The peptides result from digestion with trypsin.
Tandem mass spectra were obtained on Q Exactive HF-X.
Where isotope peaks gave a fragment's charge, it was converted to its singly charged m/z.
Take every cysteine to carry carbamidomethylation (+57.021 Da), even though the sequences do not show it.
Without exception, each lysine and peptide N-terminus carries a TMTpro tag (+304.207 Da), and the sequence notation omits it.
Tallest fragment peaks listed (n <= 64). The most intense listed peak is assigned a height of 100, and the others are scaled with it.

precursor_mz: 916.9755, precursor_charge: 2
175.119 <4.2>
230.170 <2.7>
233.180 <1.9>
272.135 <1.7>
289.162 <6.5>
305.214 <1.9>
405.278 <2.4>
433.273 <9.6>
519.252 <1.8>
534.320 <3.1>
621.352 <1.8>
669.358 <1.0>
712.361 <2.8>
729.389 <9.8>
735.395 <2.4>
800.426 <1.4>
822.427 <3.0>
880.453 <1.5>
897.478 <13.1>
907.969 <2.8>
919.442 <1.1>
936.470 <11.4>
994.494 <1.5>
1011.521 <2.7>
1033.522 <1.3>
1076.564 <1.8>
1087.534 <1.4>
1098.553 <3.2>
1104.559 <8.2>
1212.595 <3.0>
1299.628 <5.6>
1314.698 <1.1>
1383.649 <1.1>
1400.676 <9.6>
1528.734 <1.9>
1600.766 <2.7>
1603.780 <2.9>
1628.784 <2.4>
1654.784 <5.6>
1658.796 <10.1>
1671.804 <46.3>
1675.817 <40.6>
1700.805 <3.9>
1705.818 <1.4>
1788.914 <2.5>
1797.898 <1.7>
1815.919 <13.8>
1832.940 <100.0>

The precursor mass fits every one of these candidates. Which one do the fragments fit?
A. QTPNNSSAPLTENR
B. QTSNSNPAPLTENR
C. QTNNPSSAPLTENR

Answer: B
b and y ions that find a matching peak: 12 for A, 20 for B and 12 for C.

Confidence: firm, 99%
Matched peaks: 175.12 y1 | 272.14 y2-NH3 | 289.16 y2 | 305.21 cleaved tag | 405.28 a1 | 433.27 b1 | 519.25 y4 | 534.32 b2 | 621.35 b3 | 712.36 y6-NH3 | 729.39 y6 | 735.40 b4 | 800.43 y7 | 822.43 b5 | 880.45 y8-NH3 | 897.48 y8 | 907.97 p-H2O++ | 919.44 b6-NH3 | 936.47 b6 | 994.49 y9-NH3 | 1011.52 y9 | 1033.52 b7 | 1076.56 a8 | 1087.53 b8-NH3 | 1098.55 y10 | 1104.56 b8 | 1212.60 y11 | 1299.63 y12 | 1314.70 b10 | 1383.65 y13-NH3 | 1400.68 y13 | 1832.94 p